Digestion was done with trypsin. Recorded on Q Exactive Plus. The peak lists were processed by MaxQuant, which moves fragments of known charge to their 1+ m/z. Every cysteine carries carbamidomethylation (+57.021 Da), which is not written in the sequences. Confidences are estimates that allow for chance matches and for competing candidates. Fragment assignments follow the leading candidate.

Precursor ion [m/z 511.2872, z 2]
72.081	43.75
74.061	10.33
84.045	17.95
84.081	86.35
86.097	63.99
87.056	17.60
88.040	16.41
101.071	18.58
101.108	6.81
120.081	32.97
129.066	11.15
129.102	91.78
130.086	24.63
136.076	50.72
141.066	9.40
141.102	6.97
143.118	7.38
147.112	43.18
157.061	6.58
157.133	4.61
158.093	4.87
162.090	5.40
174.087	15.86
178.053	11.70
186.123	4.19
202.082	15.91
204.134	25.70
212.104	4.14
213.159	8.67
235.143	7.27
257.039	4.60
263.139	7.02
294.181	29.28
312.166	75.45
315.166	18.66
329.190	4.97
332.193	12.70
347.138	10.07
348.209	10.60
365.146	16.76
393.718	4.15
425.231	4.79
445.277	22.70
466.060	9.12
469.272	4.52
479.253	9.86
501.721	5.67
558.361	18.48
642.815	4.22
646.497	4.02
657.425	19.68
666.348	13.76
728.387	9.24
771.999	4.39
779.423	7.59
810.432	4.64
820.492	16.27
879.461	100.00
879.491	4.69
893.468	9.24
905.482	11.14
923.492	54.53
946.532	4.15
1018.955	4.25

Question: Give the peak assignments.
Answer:
147.112	y1
294.181	y2
666.348	y6
779.423	y7
893.468	y8
728.387	b7
129.102	y1-H2O
130.086	y1-NH3
101.108	a1
84.081	imm. K-NH3
86.097	imm. L/I
87.056	imm. N
88.040	imm. D
120.081	imm. F

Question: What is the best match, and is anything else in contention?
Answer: {"KNISLGDFK": 0.99}

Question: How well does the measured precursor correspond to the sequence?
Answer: We calculate m/z 511.2875, so the error is -0.5 ppm.

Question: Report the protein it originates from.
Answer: Secreted protein (BKM63_12770, A0A1J7C6S4), residues 126 to 134; number of other genes with the same peptide: 1.